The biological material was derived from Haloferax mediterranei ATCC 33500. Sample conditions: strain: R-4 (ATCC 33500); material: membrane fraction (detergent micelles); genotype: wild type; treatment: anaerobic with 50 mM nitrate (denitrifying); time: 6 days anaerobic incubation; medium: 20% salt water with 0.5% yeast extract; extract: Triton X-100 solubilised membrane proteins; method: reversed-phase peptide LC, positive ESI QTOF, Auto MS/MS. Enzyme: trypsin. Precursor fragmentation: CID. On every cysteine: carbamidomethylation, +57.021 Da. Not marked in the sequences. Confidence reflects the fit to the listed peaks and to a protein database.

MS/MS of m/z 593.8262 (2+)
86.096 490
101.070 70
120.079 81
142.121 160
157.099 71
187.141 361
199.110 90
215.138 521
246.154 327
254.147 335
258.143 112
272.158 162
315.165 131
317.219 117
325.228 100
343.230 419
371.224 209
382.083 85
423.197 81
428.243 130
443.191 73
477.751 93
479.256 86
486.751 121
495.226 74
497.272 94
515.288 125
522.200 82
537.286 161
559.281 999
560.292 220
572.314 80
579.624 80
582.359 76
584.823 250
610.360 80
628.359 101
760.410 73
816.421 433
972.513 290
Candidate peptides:
1. LTGVGSIPTDAR 0.99
Modified residues: none
Theoretical neutral mass: 1185.6354 Da
Explained intensity: 78%
Backbone bonds with an ion: 8 of 11
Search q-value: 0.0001
From protein: FAD-dependent oxidoreductase (crtI, I3R2P9)
Protein positions: 262-273
Neutral mass: 1185.638 Da
Peaks accounted for: 559.281 is y5 | 215.138 is b2 | 86.096 is immonium L/I | 816.421 is y8 | 343.230 is a4 | 187.141 is a2 | 254.147 is b3-H2O | 246.154 is y2 | 972.513 is y10 | 584.823 is precursor-H2O++ | 371.224 is b4 | 272.158 is b3 | 537.286 is y11++ | 315.165 is int. TGVG | 428.243 is b5 | 515.288 is b6 | 486.751 is y10++ | 258.143 is int. TGV | 628.359 is b7 | 497.272 is b6-H2O | 477.751 is y10-H2O++ | 610.360 is b7-H2O